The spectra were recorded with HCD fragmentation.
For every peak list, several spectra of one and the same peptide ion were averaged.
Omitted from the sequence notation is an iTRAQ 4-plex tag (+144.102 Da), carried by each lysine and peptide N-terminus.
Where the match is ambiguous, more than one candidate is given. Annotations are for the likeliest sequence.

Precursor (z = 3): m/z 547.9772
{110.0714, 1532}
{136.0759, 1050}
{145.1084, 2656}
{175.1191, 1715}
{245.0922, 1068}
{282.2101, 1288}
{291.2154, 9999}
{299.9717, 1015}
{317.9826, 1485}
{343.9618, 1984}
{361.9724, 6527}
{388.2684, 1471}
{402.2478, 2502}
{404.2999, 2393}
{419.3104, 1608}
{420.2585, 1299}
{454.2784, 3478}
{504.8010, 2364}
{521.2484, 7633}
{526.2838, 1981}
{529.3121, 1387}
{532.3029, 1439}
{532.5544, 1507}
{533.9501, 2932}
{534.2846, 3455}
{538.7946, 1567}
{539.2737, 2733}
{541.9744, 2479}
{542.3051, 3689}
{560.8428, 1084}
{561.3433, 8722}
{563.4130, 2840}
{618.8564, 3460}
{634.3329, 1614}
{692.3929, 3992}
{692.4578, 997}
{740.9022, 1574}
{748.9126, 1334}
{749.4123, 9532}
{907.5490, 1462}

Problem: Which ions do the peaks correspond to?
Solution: y1 +K 291.2154; y2 +K 563.4130; y2^2 282.2101; y3 +E 692.4578; y5 +SQ 907.5490; y5^2 454.2784; y6^2 +T 504.8010; y7^2 +L 561.3433; y8^2 +D 618.8564; y9^2 +F 692.3929; b3 +NFD 521.2484; b4 +L 634.3329; y4-17^2 402.2478; parent-18^3 541.9744; parent-17^3 542.3051; cleaved tag 145.1084

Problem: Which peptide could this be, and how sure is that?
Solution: {"NFDLTSQEKK": 0.99}

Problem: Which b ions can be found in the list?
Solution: b3 and b4.